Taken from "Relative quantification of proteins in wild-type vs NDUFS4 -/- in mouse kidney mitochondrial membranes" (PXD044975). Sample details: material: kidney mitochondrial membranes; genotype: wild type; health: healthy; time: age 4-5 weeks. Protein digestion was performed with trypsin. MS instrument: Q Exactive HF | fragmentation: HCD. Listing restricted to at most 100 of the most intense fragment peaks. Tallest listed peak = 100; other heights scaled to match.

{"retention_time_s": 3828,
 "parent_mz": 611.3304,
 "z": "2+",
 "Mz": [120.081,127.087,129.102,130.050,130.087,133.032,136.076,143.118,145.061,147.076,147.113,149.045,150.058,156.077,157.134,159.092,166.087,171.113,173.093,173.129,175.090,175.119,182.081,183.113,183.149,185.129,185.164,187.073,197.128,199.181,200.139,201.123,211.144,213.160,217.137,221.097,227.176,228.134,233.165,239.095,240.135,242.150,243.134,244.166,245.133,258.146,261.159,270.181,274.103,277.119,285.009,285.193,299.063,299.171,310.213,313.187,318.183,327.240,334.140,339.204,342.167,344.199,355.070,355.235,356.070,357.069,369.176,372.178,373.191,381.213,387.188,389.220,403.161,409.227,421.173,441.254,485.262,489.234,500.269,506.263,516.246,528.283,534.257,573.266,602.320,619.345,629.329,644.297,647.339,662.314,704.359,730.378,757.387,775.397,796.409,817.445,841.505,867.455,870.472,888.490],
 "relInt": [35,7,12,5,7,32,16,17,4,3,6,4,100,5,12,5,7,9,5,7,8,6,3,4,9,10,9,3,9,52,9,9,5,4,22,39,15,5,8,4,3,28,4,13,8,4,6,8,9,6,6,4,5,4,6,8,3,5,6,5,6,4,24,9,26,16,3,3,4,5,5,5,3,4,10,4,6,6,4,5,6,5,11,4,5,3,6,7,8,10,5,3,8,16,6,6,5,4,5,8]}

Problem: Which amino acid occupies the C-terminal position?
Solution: M, that is, methionine.

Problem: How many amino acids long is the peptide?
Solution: 12 amino acid residues.

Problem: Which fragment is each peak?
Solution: 150.058 -> y1, 221.097 -> y2, 227.176 -> b2, 500.269 -> b5, 647.339 -> b6, 817.445 -> b8, 888.490 -> b9, 629.329 -> b6-H2O, 870.472 -> b9-H2O, 199.181 -> a2, 619.345 -> a6, 602.320 -> precursor-H2O++, 240.135 -> ISG-H2O internal, 242.150 -> IGA internal, 258.146 -> ISG internal, 274.103 -> SGE internal, 313.187 -> GALA internal, 318.183 -> FIG internal, 334.140 -> GEF internal, 355.235 -> IGAL internal, 387.188 -> ISGE internal, 389.220 -> FIGA internal, 421.173 -> SGEF internal, 120.081 -> imm. F

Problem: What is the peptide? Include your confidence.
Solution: LISGEFIGALAM - 0.99

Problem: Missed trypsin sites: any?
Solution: No, none.

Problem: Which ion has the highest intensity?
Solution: You are looking at y1 at m/z 150.058, which corresponds to the last residue (M), charge 1+.